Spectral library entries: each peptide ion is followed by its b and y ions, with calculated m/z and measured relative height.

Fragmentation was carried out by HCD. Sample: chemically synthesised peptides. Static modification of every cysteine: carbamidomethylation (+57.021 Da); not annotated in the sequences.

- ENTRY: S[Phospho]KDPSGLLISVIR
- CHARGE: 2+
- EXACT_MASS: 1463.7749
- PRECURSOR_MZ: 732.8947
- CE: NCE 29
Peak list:
{175.119, 0.03} y1
{288.203, 0.02} y2
{296.101, 0.01} b2
{387.271, 0.01} y3
{411.128, 0.09} b3
{474.303, 0.09} y4
{527.835, 0.19} y10++
{585.348, 0.04} y11++
{587.388, 0.07} y5
{649.396, 0.02} y12++
{700.472, 0.11} y6
{813.556, 0.03} y7
{870.577, 0.07} y8
{957.609, 0.05} y9
{1054.662, 1.00} y10
{1169.689, 0.26} y11

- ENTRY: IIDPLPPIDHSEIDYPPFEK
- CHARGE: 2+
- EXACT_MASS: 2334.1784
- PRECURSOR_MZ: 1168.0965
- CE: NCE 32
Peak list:
{147.113, 0.03} y1
{227.175, 0.05} b2
{276.155, 0.05} y2
{342.202, 0.14} b3
{423.224, 0.20} y3
{439.255, 0.17} b4
{520.277, 0.18} y4
{552.339, 0.04} b5
{617.329, 0.70} y5
{649.392, 0.02} b6
{681.322, 0.02} y11++
{780.393, 0.31} y6
{843.904, 0.07} y14++
{892.430, 1.00} y15++
{895.420, 0.03} y7
{997.499, 0.09} y17++
{1008.504, 0.03} y8
{1055.012, 0.03} y18++
{1111.554, 0.02} y19++
{1137.546, 0.02} y9
{1198.647, 0.01} b11
{1224.578, 0.04} y10
{1361.637, 0.09} y11
{1476.664, 0.04} y12
{1555.800, 0.05} b14
{1589.748, 0.02} y13
{1686.801, 0.07} y14
{1718.864, 0.04} b15
{1783.854, 0.14} y15

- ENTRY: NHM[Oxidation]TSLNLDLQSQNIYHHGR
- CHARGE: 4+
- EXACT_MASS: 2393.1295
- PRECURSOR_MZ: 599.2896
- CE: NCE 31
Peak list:
{175.119, 0.22} y1
{232.140, 0.28} y2
{252.109, 0.21} b2
{350.658, 0.06} b6++
{369.199, 0.48} y3
{407.679, 0.13} b7++
{448.728, 0.11} y7++
{464.221, 0.16} b8++
{500.192, 0.16} b4
{506.258, 0.36} y4
{521.735, 0.07} b9++
{556.273, 0.91} y9++
{587.224, 0.37} b5
{620.302, 0.58} y10++
{669.322, 0.55} y5
{676.845, 0.72} y11++
{700.308, 0.29} b6
{734.358, 1.00} y12++
{782.406, 0.22} y6
{790.900, 0.27} y13++
{814.351, 0.71} b7
{847.922, 0.21} y14++
{896.449, 0.26} y7
{1024.507, 0.12} y8
{1042.462, 0.23} b9
{1111.539, 0.22} y9

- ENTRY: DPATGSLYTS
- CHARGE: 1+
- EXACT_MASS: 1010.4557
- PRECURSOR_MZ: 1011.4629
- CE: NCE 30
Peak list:
{213.087, 0.26} b2
{284.124, 0.67} b3
{385.172, 0.57} b4
{442.193, 0.49} b5
{529.225, 1.00} b6
{642.309, 0.79} b7
{805.373, 0.58} b8
{906.420, 0.14} b9

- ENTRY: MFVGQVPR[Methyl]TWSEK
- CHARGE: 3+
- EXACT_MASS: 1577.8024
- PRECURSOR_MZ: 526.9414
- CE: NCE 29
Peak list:
{147.113, 0.03} y1
{276.155, 0.01} y2
{279.116, 0.18} b2
{363.187, 0.02} y3
{459.246, 0.03} y7++
{508.780, 0.02} y8++
{572.809, 0.04} y9++
{601.320, 0.56} y10++
{650.854, 1.00} y11++
{724.388, 0.44} y12++
{917.484, 0.16} y7
{1016.552, 0.03} y8
{1201.632, 0.04} y10

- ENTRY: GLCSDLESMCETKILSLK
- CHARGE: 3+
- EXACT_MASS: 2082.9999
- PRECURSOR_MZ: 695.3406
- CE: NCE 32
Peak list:
{147.113, 0.73} y1
{171.113, 0.68} b2
{260.197, 0.33} y2
{331.143, 0.44} b3
{347.229, 0.69} y3
{401.773, 0.04} y7++
{460.313, 0.51} y4
{533.202, 0.05} b5
{546.310, 0.24} y9++
{573.397, 0.30} y5
{611.830, 0.22} y10++
{655.346, 1.00} y11++
{701.492, 0.20} y6
{719.868, 0.83} y12++
{776.410, 0.55} y13++
{802.540, 0.31} y7
{833.923, 0.59} y14++
{877.439, 0.96} y15++
{931.582, 0.34} y8
{957.454, 0.56} y16++
{1091.613, 0.65} y9
{1222.653, 0.28} y10
{1309.685, 0.58} y11
{1438.728, 0.22} y12
{1551.812, 0.03} y13

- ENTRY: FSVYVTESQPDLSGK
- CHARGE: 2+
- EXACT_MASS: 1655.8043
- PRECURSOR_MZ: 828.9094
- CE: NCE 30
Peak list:
{204.134, 0.08} y2
{235.108, 0.17} b2
{291.166, 0.18} y3
{334.176, 0.21} b3
{404.250, 0.15} y4
{497.239, 0.13} b4
{531.259, 0.01} y10++
{596.308, 0.04} b5
{616.330, 0.92} y6
{662.325, 0.01} y12++
{744.389, 0.05} y7
{831.421, 0.36} y8
{960.463, 0.26} y9
{1061.511, 1.00} y10
{1160.579, 0.46} y11
{1323.643, 0.33} y12
{1422.711, 0.05} y13

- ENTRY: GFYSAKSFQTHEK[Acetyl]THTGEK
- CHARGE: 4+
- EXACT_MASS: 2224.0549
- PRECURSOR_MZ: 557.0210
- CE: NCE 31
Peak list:
{147.113, 0.09} y1
{205.097, 0.18} b2
{333.177, 0.04} y3
{368.160, 0.03} b3
{434.225, 0.12} y4
{444.716, 0.02} b8++
{486.243, 0.03} y8++
{552.267, 0.02} b14+++
{554.773, 0.09} y9++
{567.285, 0.11} y14+++
{571.283, 0.08} y5
{590.964, 0.15} y15+++
{605.297, 0.11} y10++
{619.974, 0.71} y16+++
{669.326, 0.15} y11++
{672.331, 0.04} y6
{674.329, 1.00} y17+++
{742.860, 0.11} y12++
{777.373, 0.11} b13++
{786.376, 0.38} y13++
{842.437, 0.04} y7
{850.424, 0.14} y14++
{885.942, 0.12} y15++
{929.458, 0.08} y16++
{971.479, 0.09} y8

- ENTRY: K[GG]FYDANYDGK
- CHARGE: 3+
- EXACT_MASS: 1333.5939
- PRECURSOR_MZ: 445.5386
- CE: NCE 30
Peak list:
{147.113, 0.24} y1
{204.134, 1.00} y2
{241.616, 0.07} y4++
{298.637, 0.02} y5++
{319.161, 0.71} y3
{334.656, 0.04} b4++
{390.214, 0.66} b2
{482.225, 0.84} y4
{553.277, 0.33} b3
{596.267, 0.62} y5
{667.305, 0.38} y6
{668.304, 0.67} b4
{739.341, 0.25} b5
{782.332, 0.48} y7
{853.384, 0.07} b6
{945.395, 0.06} y8

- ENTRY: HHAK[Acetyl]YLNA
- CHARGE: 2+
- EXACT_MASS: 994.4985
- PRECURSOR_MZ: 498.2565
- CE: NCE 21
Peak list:
{204.098, 0.59} y2
{258.638, 0.01} b4++
{275.125, 0.06} b2
{317.182, 0.09} y3
{340.169, 0.25} b5++
{346.162, 0.04} b3
{396.711, 0.33} b6++
{453.733, 1.00} b7++
{480.245, 0.08} y4
{516.268, 0.26} b4
{679.331, 0.47} b5
{792.415, 0.77} b6
{906.458, 0.02} b7

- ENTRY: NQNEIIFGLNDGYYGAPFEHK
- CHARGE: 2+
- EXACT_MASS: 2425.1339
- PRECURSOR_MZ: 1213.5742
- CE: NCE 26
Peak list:
{243.109, 0.27} b2
{284.172, 0.13} y2
{413.214, 0.07} y3
{486.194, 0.87} b4
{599.278, 0.60} b5
{657.336, 0.80} y5
{712.362, 0.47} b6
{728.373, 0.13} y6
{785.394, 0.27} y7
{948.457, 0.27} y8
{1029.536, 0.13} b9
{1092.523, 0.20} y19++
{1156.553, 0.07} y20++
{1168.542, 0.53} y10
{1283.569, 0.20} y11
{1397.612, 0.33} y12
{1510.696, 0.20} y13
{1567.718, 0.80} y14
{1714.786, 1.00} y15
{1827.870, 0.47} y16
{1940.954, 0.13} y17

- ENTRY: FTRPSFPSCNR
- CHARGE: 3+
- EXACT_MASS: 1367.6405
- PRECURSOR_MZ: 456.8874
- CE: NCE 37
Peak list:
{175.119, 0.23} y1
{249.123, 0.05} b2
{289.162, 0.09} y2
{295.158, 0.02} b5++
{317.142, 0.23} y5++
{405.224, 0.26} b3
{449.193, 0.28} y3
{502.277, 0.02} b4
{536.225, 1.00} y4
{560.769, 0.03} y9++
{589.309, 0.55} b5
{611.293, 0.09} y10++
{633.277, 0.85} y5
{736.378, 0.21} b6
{780.346, 0.01} y6
{867.378, 0.01} y7
{964.431, 0.05} y8

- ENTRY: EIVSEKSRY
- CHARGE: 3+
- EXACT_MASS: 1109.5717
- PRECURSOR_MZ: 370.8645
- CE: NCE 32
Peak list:
{182.081, 0.15} y1
{243.134, 0.07} b2
{277.158, 0.05} y4++
{338.182, 0.06} y2
{341.680, 0.02} y5++
{385.196, 0.41} y6++
{425.214, 0.45} y3
{434.730, 0.17} y7++
{553.309, 0.52} y4
{682.352, 0.27} y5
{769.384, 1.00} y6
{868.452, 0.03} y7